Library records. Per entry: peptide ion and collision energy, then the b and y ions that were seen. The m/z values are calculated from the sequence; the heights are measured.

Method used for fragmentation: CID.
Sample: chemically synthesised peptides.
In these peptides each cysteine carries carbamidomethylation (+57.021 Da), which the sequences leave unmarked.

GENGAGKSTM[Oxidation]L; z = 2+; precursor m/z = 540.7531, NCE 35
    187.071[11] <b_2>
    279.137[24] <y_2>
    298.160[2] <y_5++>
    301.114[14] <b_3>
    351.164[2] <b_8++>
    358.136[11] <b_4>
    380.185[10] <y_3>
    390.700[1] <y_8++>
    429.173[37] <b_5>
    447.721[95] <y_9++>
    467.217[66] <y_4>
    475.206[91] <b_10++>
    486.194[9] <b_6>
    512.242[8] <y_10++>
    595.312[15] <y_5>
    614.289[30] <b_7>
    652.333[100] <y_6>
    701.321[11] <b_8>
    723.371[20] <y_7>
    780.392[58] <y_8>
    802.369[37] <b_9>
    894.435[16] <y_9>
    949.404[13] <b_10>

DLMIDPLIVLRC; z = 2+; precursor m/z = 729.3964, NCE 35
    229.118[9] <b_2>
    335.150[22] <y_2>
    360.159[47] <b_3>
    387.239[1] <y_6++>
    435.765[2] <y_7++>
    448.234[30] <y_3>
    473.243[20] <b_4>
    493.279[1] <y_8++>
    547.302[65] <y_4>
    549.821[3] <y_9++>
    588.270[23] <b_5>
    615.341[38] <y_10++>
    640.376[5] <b_11++>
    660.386[11] <y_5>
    671.883[1] <y_11++>
    685.323[2] <b_6>
    773.470[2] <y_6>
    798.407[9] <b_7>
    870.523[82] <y_7>
    911.491[50] <b_8>
    985.550[100] <y_8>
    1010.559[27] <b_9>
    1098.634[37] <y_9>
    1123.643[19] <b_10>
    1229.674[5] <y_10>
    1279.744[14] <b_11>

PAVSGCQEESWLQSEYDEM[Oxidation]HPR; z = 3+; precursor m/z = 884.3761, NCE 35
    268.166[3] <b_3>
    272.172[6] <y_2>
    278.637[1] <y_4++>
    343.158[2] <y_5++>
    355.198[2] <b_4>
    400.671[1] <y_6++>
    409.231[6] <y_3>
    412.219[2] <b_5>
    482.203[5] <y_7++>
    546.724[3] <y_8++>
    556.266[5] <y_4>
    572.250[3] <b_6>
    590.240[8] <y_9++>
    654.270[3] <y_10++>
    685.309[9] <y_5>
    700.308[6] <b_7>
    710.812[5] <y_11++>
    800.336[10] <y_6>
    803.851[2] <y_12++>
    829.351[9] <b_8>
    847.367[11] <y_13++>
    911.889[6] <y_14++>
    958.393[10] <b_9>
    963.399[17] <y_7>
    976.410[9] <y_15++>
    1040.439[10] <y_16++>
    1045.426[10] <b_10>
    1092.442[9] <y_8>
    1120.455[12] <y_17++>
    1148.965[47] <y_18++>
    1179.474[22] <y_9>
    1190.478[11] <b_20++>
    1192.481[100] <y_19++>
    1231.505[10] <b_11>
    1239.005[1] <b_21++>
    1242.016[23] <y_20++>
    1277.534[11] <y_21++>
    1307.532[9] <y_10>
    1344.589[9] <b_12>
    1420.616[5] <y_11>
    1472.647[4] <b_13>
    1559.679[1] <b_14>
    1606.695[1] <y_12>
    1688.722[2] <b_15>
    1693.728[1] <y_13>
    1822.770[1] <y_14>
    1851.785[1] <b_16>
    1966.812[2] <b_17>

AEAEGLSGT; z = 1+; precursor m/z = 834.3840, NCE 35
    264.119[1] <y_3>
    272.124[6] <b_3>
    377.203[3] <y_4>
    401.167[4] <b_4>
    434.225[9] <y_5>
    458.188[12] <b_5>
    563.267[21] <y_6>
    571.272[100] <b_6>
    634.304[32] <y_7>
    658.304[82] <b_7>
    715.326[56] <b_8>
    763.347[1] <y_8>

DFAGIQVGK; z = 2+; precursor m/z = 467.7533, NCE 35
    147.113[1] <y_1>
    204.134[8] <y_2>
    216.134[1] <y_4++>
    263.103[44] <b_2>
    303.203[8] <y_3>
    334.140[26] <b_3>
    336.706[2] <y_7++>
    391.161[8] <b_4>
    410.240[2] <y_8++>
    431.261[23] <y_4>
    504.245[16] <b_5>
    544.345[10] <y_5>
    601.367[52] <y_6>
    632.304[5] <b_6>
    672.404[100] <y_7>
    731.372[12] <b_7>
    788.394[2] <b_8>
    819.472[1] <y_8>

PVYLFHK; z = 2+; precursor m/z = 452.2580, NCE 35
    147.113[2] <y_1>
    197.128[26] <b_2>
    284.172[2] <y_2>
    354.197[1] <y_5++>
    360.192[9] <b_3>
    379.205[3] <b_6++>
    403.732[1] <y_6++>
    431.240[7] <y_3>
    473.276[3] <b_4>
    544.324[10] <y_4>
    620.344[4] <b_5>
    707.388[100] <y_5>
    757.403[12] <b_6>
    806.456[8] <y_6>

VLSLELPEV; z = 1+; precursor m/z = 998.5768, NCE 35
    300.192[1] <b_3>
    344.182[10] <y_3>
    413.276[2] <b_4>
    457.266[15] <y_4>
    542.318[27] <b_5>
    586.308[2] <y_5>
    655.403[100] <b_6>
    699.392[2] <y_6>
    752.455[3] <b_7>
    786.424[4] <y_7>
    881.498[19] <b_8>
    899.508[2] <y_8>